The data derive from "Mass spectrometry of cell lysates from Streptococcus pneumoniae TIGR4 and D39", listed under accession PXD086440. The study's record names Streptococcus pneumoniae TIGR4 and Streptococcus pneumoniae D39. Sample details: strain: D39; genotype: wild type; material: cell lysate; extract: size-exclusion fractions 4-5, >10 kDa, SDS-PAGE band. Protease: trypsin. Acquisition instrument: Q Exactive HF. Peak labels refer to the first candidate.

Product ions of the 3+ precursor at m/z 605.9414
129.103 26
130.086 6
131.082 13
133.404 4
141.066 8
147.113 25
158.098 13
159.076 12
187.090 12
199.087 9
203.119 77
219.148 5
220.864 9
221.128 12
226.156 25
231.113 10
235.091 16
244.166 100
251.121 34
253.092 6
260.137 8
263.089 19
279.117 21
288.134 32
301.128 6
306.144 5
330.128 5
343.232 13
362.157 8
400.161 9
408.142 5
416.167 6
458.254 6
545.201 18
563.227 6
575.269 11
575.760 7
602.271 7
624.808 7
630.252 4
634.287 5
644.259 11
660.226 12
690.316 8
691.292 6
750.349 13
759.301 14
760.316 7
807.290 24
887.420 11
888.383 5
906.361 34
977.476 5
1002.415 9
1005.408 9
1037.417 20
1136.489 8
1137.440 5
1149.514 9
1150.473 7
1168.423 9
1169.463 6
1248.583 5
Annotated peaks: 147.113 = y1 +K; 244.166 = y2 +P; 343.232 = y3 +V; 458.254 = y4 +D; 887.420 = y7 +HYE; 1149.514 = y9 +FD; 575.269 = y9^2; 1248.583 = y10 +V; 624.808 = y10^2; 690.316 = y11^2 +M; 159.076 = b2 +GT; 306.144 = b3 +F; 129.103 = y1-H2O; 130.086 = y1-NH3; 226.156 = y2-H2O; 141.066 = b2-H2O; 288.134 = b3-H2O; 131.082 = a2; 362.157 = internal MMV; 400.161 = internal FDH; 408.142 = internal YED; 545.201 = internal DHYE; 563.227 = internal FDHY
Putative IDs:
1. GTFMMVFDHYEDVPK [confident, 99%]
Mods: none
Formula: C83H118N18O24S2
Calculated mass: 1814.8008 Da
Mass error: +0.9 ppm
Explained intensity: 42%
Bond coverage: 10 of 14
Organism: Streptococcus pneumoniae
Precursor neutral mass: 1814.802 Da